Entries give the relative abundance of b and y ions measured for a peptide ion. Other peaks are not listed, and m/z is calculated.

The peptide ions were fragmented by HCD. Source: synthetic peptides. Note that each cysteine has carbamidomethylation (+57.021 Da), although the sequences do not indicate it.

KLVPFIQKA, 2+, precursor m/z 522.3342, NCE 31
218.150 <21.0> y2
242.186 <11.0> b2
341.255 <48.0> b3
346.208 <13.0> y3
352.211 <5.0> y6(2+)
401.745 <2.0> y7(2+)
438.307 <2.0> b4
459.293 <9.0> y4
585.376 <12.0> b5
606.361 <5.0> y5
698.460 <13.0> b6
703.414 <100.0> y6
802.482 <32.0> y7
826.519 <14.0> b7
915.566 <13.0> y8

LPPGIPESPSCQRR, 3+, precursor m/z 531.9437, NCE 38
175.119 <9.0> y1
211.144 <8.0> b2
365.218 <4.0> b4
402.201 <3.0> y6(2+)
445.717 <19.0> y7(2+)
510.238 <2.0> y8(2+)
558.764 <72.0> y9(2+)
615.306 <4.0> y10(2+)
643.817 <19.0> y11(2+)
692.344 <100.0> y12(2+)
740.870 <2.0> y13(2+)
803.394 <2.0> y6
890.426 <2.0> y7
1116.521 <4.0> y9

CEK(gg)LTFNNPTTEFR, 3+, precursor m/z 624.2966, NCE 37
175.119 <22.0> y1
290.081 <7.0> b2
322.187 <41.0> y2
375.693 <21.0> y6(2+)
451.230 <12.0> y3
532.218 <15.0> b3
552.278 <37.0> y4
645.302 <8.0> b4
653.325 <45.0> y5
750.378 <100.0> y6
864.421 <11.0> y7
893.419 <8.0> b6

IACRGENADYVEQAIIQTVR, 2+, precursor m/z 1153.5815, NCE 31
175.119 <28.0> y1
375.235 <6.0> y3
501.260 <14.0> b4
503.294 <9.0> y4
616.378 <10.0> y5
687.324 <13.0> b6
689.806 <5.0> b12(2+)
789.354 <11.0> b14(2+)
801.367 <5.0> b7
928.557 <18.0> y8
987.431 <100.0> b9
1057.600 <16.0> y9
1156.668 <9.0> y10
1249.563 <6.0> b11
1319.732 <81.0> y11
1378.606 <12.0> b12
1505.796 <10.0> y13
1619.839 <8.0> y14
1805.903 <12.0> y16
1931.928 <5.0> b17

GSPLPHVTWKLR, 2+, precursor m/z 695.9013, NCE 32
175.119 <9.0> y1
242.114 <20.0> b3
288.203 <3.0> y2
355.198 <5.0> b4
416.298 <3.0> y3
470.280 <19.0> y7(2+)
518.806 <96.0> y8(2+)
575.348 <2.0> y9(2+)
589.309 <2.0> b6
602.377 <5.0> y4
623.875 <18.0> y10(2+)
688.378 <2.0> b7
703.425 <26.0> y5
802.493 <31.0> y6
939.552 <14.0> y7
975.505 <1.0> b9
1036.605 <100.0> y8
1149.689 <7.0> y9
1246.742 <2.0> y10

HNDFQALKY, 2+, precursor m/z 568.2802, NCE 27
182.081 <4.0> y1
252.109 <12.0> b2
310.176 <38.0> y2
321.635 <6.0> b5(2+)
357.154 <7.0> b6(2+)
367.136 <7.0> b3
423.260 <6.0> y3
477.743 <3.0> b8(2+)
494.297 <4.0> y4
514.204 <5.0> b4
642.263 <15.0> b5
713.300 <50.0> b6
769.424 <4.0> y6
826.384 <100.0> b7
884.451 <10.0> y7
954.479 <4.0> b8
998.494 <20.0> y8